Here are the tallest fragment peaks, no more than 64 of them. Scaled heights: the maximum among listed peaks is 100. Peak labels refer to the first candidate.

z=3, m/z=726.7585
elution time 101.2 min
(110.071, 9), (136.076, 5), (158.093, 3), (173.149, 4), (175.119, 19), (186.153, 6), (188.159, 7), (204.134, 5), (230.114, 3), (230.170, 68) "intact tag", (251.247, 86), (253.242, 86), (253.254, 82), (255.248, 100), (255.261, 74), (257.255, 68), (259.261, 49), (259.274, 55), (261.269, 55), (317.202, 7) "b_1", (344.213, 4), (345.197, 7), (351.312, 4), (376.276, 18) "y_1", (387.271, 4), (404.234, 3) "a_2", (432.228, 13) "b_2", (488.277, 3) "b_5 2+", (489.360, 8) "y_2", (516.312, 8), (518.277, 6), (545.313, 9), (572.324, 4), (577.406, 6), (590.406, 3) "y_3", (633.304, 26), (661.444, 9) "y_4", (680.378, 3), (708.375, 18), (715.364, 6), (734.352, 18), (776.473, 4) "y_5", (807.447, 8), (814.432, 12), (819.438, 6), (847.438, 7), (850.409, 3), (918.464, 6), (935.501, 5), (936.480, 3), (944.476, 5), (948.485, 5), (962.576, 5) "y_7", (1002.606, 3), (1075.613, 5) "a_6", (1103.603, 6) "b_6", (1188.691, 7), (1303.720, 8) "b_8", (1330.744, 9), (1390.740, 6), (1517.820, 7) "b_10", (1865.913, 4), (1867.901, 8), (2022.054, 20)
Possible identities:
- [TMT6plex]-SDGK[TMT6plex]EQLSVDATLK[TMT6plex] - 90%
Calculated monoisotopic mass: 2177.2512 Da; Explained intensity: 15%; Bonds covered: 11 of 13; Stretches of unproven order: G3-E5
Probably co-isolated: [TMT6plex]-SSNDTIAQEK[TMT6plex]EEVLR/3 at m/z 726.40, with 175.119 -> y_1, 387.271 -> y_3, 516.312 -> y_4, 518.277 -> b_3, 633.304 -> b_4, 734.352 -> b_5, 847.438 -> b_6, 1330.744 -> y_9

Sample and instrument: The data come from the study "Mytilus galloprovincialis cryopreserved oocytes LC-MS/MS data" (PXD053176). Organism of origin: Mytilus galloprovincialis. The sample: material: oocytes; multiplexed conditions: seawater control, DMSO 1.5 M, ethylene glycol 1.5 M, each cryoprotectant with flash freezing or monitored slow freezing; fraction: 3. Protease for the digest: trypsin. Acquisition instrument: LTQ Orbitrap Elite.